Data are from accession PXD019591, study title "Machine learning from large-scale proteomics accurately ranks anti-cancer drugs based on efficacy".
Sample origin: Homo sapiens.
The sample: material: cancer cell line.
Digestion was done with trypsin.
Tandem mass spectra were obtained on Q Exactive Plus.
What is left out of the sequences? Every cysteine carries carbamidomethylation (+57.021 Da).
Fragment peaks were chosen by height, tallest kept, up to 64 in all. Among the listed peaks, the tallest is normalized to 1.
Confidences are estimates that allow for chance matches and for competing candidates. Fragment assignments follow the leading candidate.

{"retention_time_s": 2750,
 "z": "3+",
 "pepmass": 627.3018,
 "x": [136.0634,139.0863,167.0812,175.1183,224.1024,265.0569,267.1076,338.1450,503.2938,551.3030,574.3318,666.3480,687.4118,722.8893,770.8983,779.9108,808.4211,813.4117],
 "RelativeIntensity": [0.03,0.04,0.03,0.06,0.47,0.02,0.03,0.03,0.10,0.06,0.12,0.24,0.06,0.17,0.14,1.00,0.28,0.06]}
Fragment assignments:
  175.1183 y1 +R
  503.2938 y5
  574.3318 y6 +A
  687.4118 y7 +L
  551.3030 y10^2 +REE
  666.3480 y12^2 +TE
  722.8893 y13^2 +L
  779.9108 y14^2 +N
  808.4211 y15^2 +G
  265.0569 b2 +S(ph)P
  770.8983 y14-18^2
  167.0812 b2-98
  224.1024 b3-98
  338.1450 b4-98
Rank 1: S(ph)PGNLTEREELAGSLAR
Estimated probability: 99%
Also possible: nothing close
PTMs: phosphorylation on S1; Bond coverage: 9 of 16; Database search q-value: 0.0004; Order taken from the database: S1-P2, T6-E7, R8-E10, G13-A16